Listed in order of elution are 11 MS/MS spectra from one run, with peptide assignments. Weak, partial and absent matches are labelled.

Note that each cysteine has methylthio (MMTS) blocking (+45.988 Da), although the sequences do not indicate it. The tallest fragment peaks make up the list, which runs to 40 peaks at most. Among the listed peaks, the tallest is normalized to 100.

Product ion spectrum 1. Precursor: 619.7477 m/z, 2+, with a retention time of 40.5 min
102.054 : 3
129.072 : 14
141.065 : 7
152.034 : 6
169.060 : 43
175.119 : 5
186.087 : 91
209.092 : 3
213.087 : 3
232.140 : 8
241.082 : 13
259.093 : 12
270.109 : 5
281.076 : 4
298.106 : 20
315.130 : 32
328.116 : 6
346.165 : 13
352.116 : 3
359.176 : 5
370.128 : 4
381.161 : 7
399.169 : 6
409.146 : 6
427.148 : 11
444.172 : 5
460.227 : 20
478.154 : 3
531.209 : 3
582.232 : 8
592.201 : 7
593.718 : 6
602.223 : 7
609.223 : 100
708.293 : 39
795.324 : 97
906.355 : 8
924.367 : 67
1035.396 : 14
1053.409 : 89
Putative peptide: unassigned

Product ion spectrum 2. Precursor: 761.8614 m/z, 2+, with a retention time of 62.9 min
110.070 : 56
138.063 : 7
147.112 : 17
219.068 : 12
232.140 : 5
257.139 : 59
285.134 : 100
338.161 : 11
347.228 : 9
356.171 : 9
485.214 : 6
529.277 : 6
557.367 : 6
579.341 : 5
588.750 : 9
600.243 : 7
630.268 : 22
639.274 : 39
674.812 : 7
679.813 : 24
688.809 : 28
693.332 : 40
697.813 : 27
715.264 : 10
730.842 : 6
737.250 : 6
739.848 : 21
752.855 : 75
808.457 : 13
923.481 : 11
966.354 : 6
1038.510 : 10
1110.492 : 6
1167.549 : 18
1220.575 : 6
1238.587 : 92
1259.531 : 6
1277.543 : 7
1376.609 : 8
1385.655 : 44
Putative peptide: HFAEDDQTPLTVK and a sodium ion in place of a proton (+21.982 Da), position not fixed by the fragments (prob. 90%)
Fragment matches:
110.070 : 56 = imm H
138.063 : 7 = ?
147.112 : 17 = y1
219.068 : 12 = ?
232.140 : 5 = ?
257.139 : 59 = a2
285.134 : 100 = b2
338.161 : 11 = b3-H2O
347.228 : 9 = y3
356.171 : 9 = b3
485.214 : 6 = b4
529.277 : 6 = ?
557.367 : 6 = y5
579.341 : 5 = ?
588.750 : 9 = b10 2+
600.243 : 7 = b5
630.268 : 22 = b11-H2O 2+
639.274 : 39 = b11 2+
674.812 : 7 = ?
679.813 : 24 = ?
688.809 : 28 = b12 2+
693.332 : 40 = y12 2+
697.813 : 27 = ?
715.264 : 10 = ?
730.842 : 6 = ?
737.250 : 6 = b6
739.848 : 21 = ?
752.855 : 75 = p-H2O 2+
808.457 : 13 = ?
923.481 : 11 = y8
966.354 : 6 = b8
1038.510 : 10 = y9
1110.492 : 6 = ?
1167.549 : 18 = y10
1220.575 : 6 = y11-H2O
1238.587 : 92 = y11
1259.531 : 6 = b11-H2O
1277.543 : 7 = b11
1376.609 : 8 = b12
1385.655 : 44 = y12

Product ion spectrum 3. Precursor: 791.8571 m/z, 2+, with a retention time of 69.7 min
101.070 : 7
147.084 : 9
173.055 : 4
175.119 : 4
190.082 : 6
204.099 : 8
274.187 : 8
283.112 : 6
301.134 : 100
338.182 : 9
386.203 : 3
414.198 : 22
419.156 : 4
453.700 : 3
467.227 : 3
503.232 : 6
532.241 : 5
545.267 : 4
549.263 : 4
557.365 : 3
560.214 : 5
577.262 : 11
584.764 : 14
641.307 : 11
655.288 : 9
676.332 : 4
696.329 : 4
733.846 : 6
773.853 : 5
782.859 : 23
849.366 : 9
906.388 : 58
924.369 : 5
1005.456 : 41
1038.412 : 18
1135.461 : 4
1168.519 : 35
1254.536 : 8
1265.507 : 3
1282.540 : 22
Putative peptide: DGQLYVGGHGMEYR at M+1 (prob. 99%)
Fragment matches:
101.070 : 7 = imm Q
147.084 : 9 = ?
173.055 : 4 = b2
175.119 : 4 = y1
190.082 : 6 = ?
204.099 : 8 = ?
274.187 : 8 = ?
283.112 : 6 = ?
301.134 : 100 = ?
338.182 : 9 = y2
386.203 : 3 = a4
414.198 : 22 = b4
419.156 : 4 = ?
453.700 : 3 = y8 2+
467.227 : 3 = y3
503.232 : 6 = y9 2+
532.241 : 5 = ?
545.267 : 4 = ?
549.263 : 4 = a5
557.365 : 3 = ?
560.214 : 5 = ?
577.262 : 11 = b5
584.764 : 14 = y10 2+
641.307 : 11 = y11 2+
655.288 : 9 = y5
676.332 : 4 = b6
696.329 : 4 = y12-H2O 2+
733.846 : 6 = y13 2+
773.853 : 5 = ?
782.859 : 23 = ?
849.366 : 9 = y7
906.388 : 58 = y8
924.369 : 5 = ?
1005.456 : 41 = y9
1038.412 : 18 = ?
1135.461 : 4 = ?
1168.519 : 35 = y10
1254.536 : 8 = ?
1265.507 : 3 = ?
1282.540 : 22 = ?

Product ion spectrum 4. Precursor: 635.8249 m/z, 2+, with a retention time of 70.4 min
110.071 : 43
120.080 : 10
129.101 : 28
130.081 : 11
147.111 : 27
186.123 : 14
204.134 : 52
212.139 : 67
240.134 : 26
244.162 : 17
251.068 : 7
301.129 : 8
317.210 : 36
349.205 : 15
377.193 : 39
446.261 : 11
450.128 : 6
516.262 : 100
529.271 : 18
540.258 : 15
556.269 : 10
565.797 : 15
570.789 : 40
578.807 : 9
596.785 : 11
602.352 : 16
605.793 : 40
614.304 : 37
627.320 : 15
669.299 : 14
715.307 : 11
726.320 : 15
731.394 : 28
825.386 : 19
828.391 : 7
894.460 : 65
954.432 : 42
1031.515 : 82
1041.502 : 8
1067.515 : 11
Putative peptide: [Delta:H(2)C(2)]-NVHYEGVELGK (prob. 80%)
Fragment matches:
110.071 : 43 = imm H
120.080 : 10 = ?
129.101 : 28 = y1-H2O
130.081 : 11 = ?
147.111 : 27 = y1
186.123 : 14 = y2-H2O
204.134 : 52 = y2
212.139 : 67 = a2
240.134 : 26 = b2
244.162 : 17 = ?
251.068 : 7 = ?
301.129 : 8 = HY internal
317.210 : 36 = ?
349.205 : 15 = ?
377.193 : 39 = b3
446.261 : 11 = y4
450.128 : 6 = ?
516.262 : 100 = y9 2+
529.271 : 18 = ?
540.258 : 15 = b4
556.269 : 10 = ?
565.797 : 15 = y10 2+
570.789 : 40 = ?
578.807 : 9 = ?
596.785 : 11 = ?
602.352 : 16 = y6
605.793 : 40 = ?
614.304 : 37 = ?
627.320 : 15 = ?
669.299 : 14 = b5
715.307 : 11 = ?
726.320 : 15 = b6
731.394 : 28 = y7
825.386 : 19 = b7
828.391 : 7 = ?
894.460 : 65 = y8
954.432 : 42 = b8
1031.515 : 82 = y9
1041.502 : 8 = ?
1067.515 : 11 = b9

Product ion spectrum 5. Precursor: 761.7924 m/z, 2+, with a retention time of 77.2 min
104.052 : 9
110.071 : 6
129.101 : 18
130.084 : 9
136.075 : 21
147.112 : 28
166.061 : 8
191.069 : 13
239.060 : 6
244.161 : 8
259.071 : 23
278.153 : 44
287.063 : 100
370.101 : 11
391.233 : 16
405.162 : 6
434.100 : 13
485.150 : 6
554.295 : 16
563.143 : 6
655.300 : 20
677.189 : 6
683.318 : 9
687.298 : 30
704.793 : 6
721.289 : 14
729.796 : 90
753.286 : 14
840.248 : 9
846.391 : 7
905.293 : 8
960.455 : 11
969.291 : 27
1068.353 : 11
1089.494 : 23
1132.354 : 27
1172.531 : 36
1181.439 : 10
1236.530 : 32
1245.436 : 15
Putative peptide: CHM[Oxidation]ENYEYLMK (prob. 99%)
Fragment matches:
104.052 : 9 = imm M
110.071 : 6 = imm H
129.101 : 18 = y1-H2O
130.084 : 9 = ?
136.075 : 21 = imm Y
147.112 : 28 = y1
166.061 : 8 = ?
191.069 : 13 = ?
239.060 : 6 = ?
244.161 : 8 = ?
259.071 : 23 = a2
278.153 : 44 = y2
287.063 : 100 = b2
370.101 : 11 = b3-CH4SO
391.233 : 16 = y3
405.162 : 6 = ?
434.100 : 13 = b3
485.150 : 6 = b7 2+
554.295 : 16 = y4
563.143 : 6 = b4
655.300 : 20 = y10-CH4SO 2+
677.189 : 6 = b5
683.318 : 9 = ?
687.298 : 30 = y10 2+
704.793 : 6 = ?
721.289 : 14 = ?
729.796 : 90 = p-CH4SO 2+
753.286 : 14 = p-NH3 2+
840.248 : 9 = b6
846.391 : 7 = ?
905.293 : 8 = b7-CH4SO
960.455 : 11 = y7
969.291 : 27 = b7
1068.353 : 11 = b8-CH4SO
1089.494 : 23 = y8
1132.354 : 27 = b8
1172.531 : 36 = y9-CH4SO
1181.439 : 10 = b9-CH4SO
1236.530 : 32 = y9
1245.436 : 15 = b9

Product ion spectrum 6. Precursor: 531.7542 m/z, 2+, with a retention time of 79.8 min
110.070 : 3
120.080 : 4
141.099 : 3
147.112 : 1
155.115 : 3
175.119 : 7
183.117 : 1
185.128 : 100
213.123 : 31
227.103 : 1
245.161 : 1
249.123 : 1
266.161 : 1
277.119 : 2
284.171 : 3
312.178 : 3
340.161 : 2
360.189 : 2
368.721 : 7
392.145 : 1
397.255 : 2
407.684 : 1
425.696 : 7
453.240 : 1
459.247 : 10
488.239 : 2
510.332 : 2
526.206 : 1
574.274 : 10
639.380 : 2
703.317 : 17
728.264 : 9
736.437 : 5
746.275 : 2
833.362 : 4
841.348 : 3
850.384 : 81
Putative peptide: [Delta:H(2)C(2)]-SVFEDFHR (prob. 35%)
Fragment matches:
110.070 : 3 = imm H
120.080 : 4 = imm F
141.099 : 3 = ?
147.112 : 1 = ?
155.115 : 3 = ?
175.119 : 7 = y1
183.117 : 1 = ?
185.128 : 100 = a2
213.123 : 31 = b2
227.103 : 1 = ?
245.161 : 1 = ?
249.123 : 1 = FE-CO internal
266.161 : 1 = ?
277.119 : 2 = FE internal
284.171 : 3 = ?
312.178 : 3 = y2
340.161 : 2 = ?
360.189 : 2 = b3
368.721 : 7 = ?
392.145 : 1 = FED internal
397.255 : 2 = ?
407.684 : 1 = ?
425.696 : 7 = y6 2+
453.240 : 1 = ?
459.247 : 10 = y3
488.239 : 2 = ?
510.332 : 2 = ?
526.206 : 1 = ?
574.274 : 10 = y4
639.380 : 2 = ?
703.317 : 17 = y5
728.264 : 9 = ?
736.437 : 5 = ?
746.275 : 2 = ?
833.362 : 4 = y6-NH3
841.348 : 3 = ?
850.384 : 81 = y6

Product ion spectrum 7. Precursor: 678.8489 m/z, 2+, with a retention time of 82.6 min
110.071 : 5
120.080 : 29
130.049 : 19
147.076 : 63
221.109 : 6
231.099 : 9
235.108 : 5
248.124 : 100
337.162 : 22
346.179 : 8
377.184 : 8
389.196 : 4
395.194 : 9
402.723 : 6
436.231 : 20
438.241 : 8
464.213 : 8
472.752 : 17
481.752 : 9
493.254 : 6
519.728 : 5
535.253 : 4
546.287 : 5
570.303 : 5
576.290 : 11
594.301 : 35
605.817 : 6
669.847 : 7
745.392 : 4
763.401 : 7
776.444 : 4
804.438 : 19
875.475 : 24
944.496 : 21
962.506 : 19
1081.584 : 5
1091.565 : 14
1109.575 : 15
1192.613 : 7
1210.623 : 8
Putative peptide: AQHVGTPIASFTQ (prob. 99%)
Fragment matches:
110.071 : 5 = imm H
120.080 : 29 = imm F
130.049 : 19 = y1-NH3
147.076 : 63 = y1
221.109 : 6 = ?
231.099 : 9 = y2-NH3
235.108 : 5 = SF internal
248.124 : 100 = y2
337.162 : 22 = b3
346.179 : 8 = b7 2+
377.184 : 8 = y3-H2O
389.196 : 4 = ?
395.194 : 9 = y3
402.723 : 6 = b8 2+
436.231 : 20 = b4
438.241 : 8 = b9 2+
464.213 : 8 = y4-H2O
472.752 : 17 = b10-H2O 2+
481.752 : 9 = ?
493.254 : 6 = b5
519.728 : 5 = ?
535.253 : 4 = y5-H2O
546.287 : 5 = b11-H2O 2+
570.303 : 5 = ?
576.290 : 11 = b6-H2O
594.301 : 35 = b6
605.817 : 6 = b12 2+
669.847 : 7 = p-H2O 2+
745.392 : 4 = y7-H2O
763.401 : 7 = y7
776.444 : 4 = a8
804.438 : 19 = b8
875.475 : 24 = b9
944.496 : 21 = b10-H2O
962.506 : 19 = b10
1081.584 : 5 = a11
1091.565 : 14 = b11-H2O
1109.575 : 15 = b11
1192.613 : 7 = b12-H2O
1210.623 : 8 = b12

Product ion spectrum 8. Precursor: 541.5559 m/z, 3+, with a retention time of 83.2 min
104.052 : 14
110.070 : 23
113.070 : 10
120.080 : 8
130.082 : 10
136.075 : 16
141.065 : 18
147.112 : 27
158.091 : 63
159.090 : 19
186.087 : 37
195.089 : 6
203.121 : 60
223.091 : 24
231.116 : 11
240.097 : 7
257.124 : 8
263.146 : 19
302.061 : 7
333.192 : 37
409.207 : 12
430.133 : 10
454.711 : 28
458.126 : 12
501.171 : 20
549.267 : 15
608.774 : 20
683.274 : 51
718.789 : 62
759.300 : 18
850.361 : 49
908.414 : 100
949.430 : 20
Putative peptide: NAACNGHPFDSEWK at M+1 (prob. 99%)
Fragment matches:
104.052 : 14 = ?
110.070 : 23 = imm H
113.070 : 10 = ?
120.080 : 8 = imm F
130.082 : 10 = ?
136.075 : 16 = ?
141.065 : 18 = ?
147.112 : 27 = y1
158.091 : 63 = a2
159.090 : 19 = imm W
186.087 : 37 = b2
195.089 : 6 = GH internal
203.121 : 60 = ?
223.091 : 24 = ?
231.116 : 11 = ?
240.097 : 7 = b3-NH3
257.124 : 8 = b3
263.146 : 19 = ?
302.061 : 7 = ?
333.192 : 37 = y2
409.207 : 12 = ?
430.133 : 10 = ?
454.711 : 28 = y7 2+
458.126 : 12 = CNGH internal
501.171 : 20 = ?
549.267 : 15 = y4
608.774 : 20 = y10 2+
683.274 : 51 = y11 2+
718.789 : 62 = y12 2+
759.300 : 18 = ?
850.361 : 49 = ?
908.414 : 100 = y7
949.430 : 20 = ?

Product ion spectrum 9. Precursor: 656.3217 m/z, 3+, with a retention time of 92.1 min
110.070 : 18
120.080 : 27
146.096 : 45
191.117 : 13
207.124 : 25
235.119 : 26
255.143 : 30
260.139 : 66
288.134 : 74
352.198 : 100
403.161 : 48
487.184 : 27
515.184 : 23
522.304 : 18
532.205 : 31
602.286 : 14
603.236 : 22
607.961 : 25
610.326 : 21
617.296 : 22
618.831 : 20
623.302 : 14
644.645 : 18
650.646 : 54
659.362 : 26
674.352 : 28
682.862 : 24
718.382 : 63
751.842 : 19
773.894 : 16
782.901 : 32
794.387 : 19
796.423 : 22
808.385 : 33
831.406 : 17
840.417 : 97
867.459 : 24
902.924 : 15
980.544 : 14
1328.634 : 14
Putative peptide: [Delta:H(2)C(2)]-FNDEAQQQLAHHGLPHV (prob. 85%)
Fragment matches:
110.070 : 18 = imm H
120.080 : 27 = imm F
146.096 : 45 = a1
191.117 : 13 = ?
207.124 : 25 = PH-CO internal
235.119 : 26 = PH internal
255.143 : 30 = y2
260.139 : 66 = a2
288.134 : 74 = b2
352.198 : 100 = y3
403.161 : 48 = b3
487.184 : 27 = ?
515.184 : 23 = ?
522.304 : 18 = y5
532.205 : 31 = b4
602.286 : 14 = ?
603.236 : 22 = b5
607.961 : 25 = ?
610.326 : 21 = y11-NH3 2+
617.296 : 22 = ?
618.831 : 20 = y11 2+
623.302 : 14 = ?
644.645 : 18 = ?
650.646 : 54 = p-NH3 3+
659.362 : 26 = y6
674.352 : 28 = y12-NH3 2+
682.862 : 24 = y12 2+
718.382 : 63 = y13 2+
751.842 : 19 = b13 2+
773.894 : 16 = y14-H2O 2+
782.901 : 32 = y14 2+
794.387 : 19 = ?
796.423 : 22 = y7
808.385 : 33 = b14 2+
831.406 : 17 = y15-H2O 2+
840.417 : 97 = y15 2+
867.459 : 24 = y8
902.924 : 15 = ?
980.544 : 14 = y9
1328.634 : 14 = ?

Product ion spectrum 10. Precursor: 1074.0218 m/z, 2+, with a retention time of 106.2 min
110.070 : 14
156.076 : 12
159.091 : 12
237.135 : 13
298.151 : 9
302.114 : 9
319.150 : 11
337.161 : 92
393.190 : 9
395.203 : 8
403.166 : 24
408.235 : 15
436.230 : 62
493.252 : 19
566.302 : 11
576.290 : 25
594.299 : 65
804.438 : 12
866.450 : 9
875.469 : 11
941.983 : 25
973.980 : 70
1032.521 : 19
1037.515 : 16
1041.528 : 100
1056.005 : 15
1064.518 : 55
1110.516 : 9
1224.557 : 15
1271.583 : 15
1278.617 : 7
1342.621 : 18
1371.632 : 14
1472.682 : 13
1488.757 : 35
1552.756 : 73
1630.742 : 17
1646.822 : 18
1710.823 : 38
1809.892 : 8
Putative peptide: AQHVGTPIASFTQM[Oxidation]AWAASR at M+1 (prob. 80%); AQHVGTPIASFTQMAW[Oxidation]AASR at M+1 (prob. 10%)
Fragment matches for the leading candidate:
110.070 : 14 = imm H
156.076 : 12 = ?
159.091 : 12 = imm W
237.135 : 13 = HV internal
298.151 : 9 = ?
302.114 : 9 = ?
319.150 : 11 = b3-H2O
337.161 : 92 = b3
393.190 : 9 = ?
395.203 : 8 = HVGT internal
403.166 : 24 = ?
408.235 : 15 = a4
436.230 : 62 = b4
493.252 : 19 = b5
566.302 : 11 = a6
576.290 : 25 = b6-H2O
594.299 : 65 = b6
804.438 : 12 = b8
866.450 : 9 = ?
875.469 : 11 = b9
941.983 : 25 = y18-CH4SO 2+
973.980 : 70 = y18 2+
1032.521 : 19 = ?
1037.515 : 16 = ?
1041.528 : 100 = p-CH4SO 2+
1056.005 : 15 = ?
1064.518 : 55 = p-H2O 2+
1110.516 : 9 = ?
1224.557 : 15 = ?
1271.583 : 15 = y11
1278.617 : 7 = y12-CH4SO
1342.621 : 18 = y12
1371.632 : 14 = ?
1472.682 : 13 = ?
1488.757 : 35 = y14-CH4SO
1552.756 : 73 = y14
1630.742 : 17 = ?
1646.822 : 18 = y16-CH4SO
1710.823 : 38 = y16
1809.892 : 8 = y17

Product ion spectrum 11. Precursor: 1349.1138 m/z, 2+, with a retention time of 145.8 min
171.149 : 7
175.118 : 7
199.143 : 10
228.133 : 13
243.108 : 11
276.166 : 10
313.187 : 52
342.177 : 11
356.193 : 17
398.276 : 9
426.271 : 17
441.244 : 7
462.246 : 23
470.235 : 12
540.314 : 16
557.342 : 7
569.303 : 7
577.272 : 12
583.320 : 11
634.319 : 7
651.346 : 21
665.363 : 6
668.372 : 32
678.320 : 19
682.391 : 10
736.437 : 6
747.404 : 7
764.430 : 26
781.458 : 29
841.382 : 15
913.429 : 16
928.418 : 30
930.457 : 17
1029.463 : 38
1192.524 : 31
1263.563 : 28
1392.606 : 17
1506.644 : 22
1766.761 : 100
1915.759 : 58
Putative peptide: VVNLNQLCPYNEAYTSYTDWTR at M+1 (prob. 99%)
Fragment matches:
171.149 : 7 = a2
175.118 : 7 = y1
199.143 : 10 = b2
228.133 : 13 = NL internal
243.108 : 11 = NQ internal
276.166 : 10 = y2
313.187 : 52 = b3
342.177 : 11 = NLN internal
356.193 : 17 = LNQ internal
398.276 : 9 = a4
426.271 : 17 = b4
441.244 : 7 = VNLN internal
462.246 : 23 = y3
470.235 : 12 = NLNQ internal
540.314 : 16 = b5
557.342 : 7 = ?
569.303 : 7 = ?
577.272 : 12 = y4
583.320 : 11 = ?
634.319 : 7 = ?
651.346 : 21 = b6-NH3
665.363 : 6 = ?
668.372 : 32 = b6
678.320 : 19 = y5
682.391 : 10 = ?
736.437 : 6 = ?
747.404 : 7 = ?
764.430 : 26 = b7-NH3
781.458 : 29 = b7
841.382 : 15 = y6
913.429 : 16 = b8-NH3
928.418 : 30 = y7
930.457 : 17 = b8
1029.463 : 38 = y8
1192.524 : 31 = y9
1263.563 : 28 = y10
1392.606 : 17 = y11
1506.644 : 22 = y12
1766.761 : 100 = y14
1915.759 : 58 = y15

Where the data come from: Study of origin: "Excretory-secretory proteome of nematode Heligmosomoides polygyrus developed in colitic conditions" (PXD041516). Sample origin: Heligmosomoides polygyrus bakeri. The sample: material: excretory-secretory products; time: L4 stage (6 days post infection). Digest: trypsin. Source instrument: LTQ Orbitrap Elite.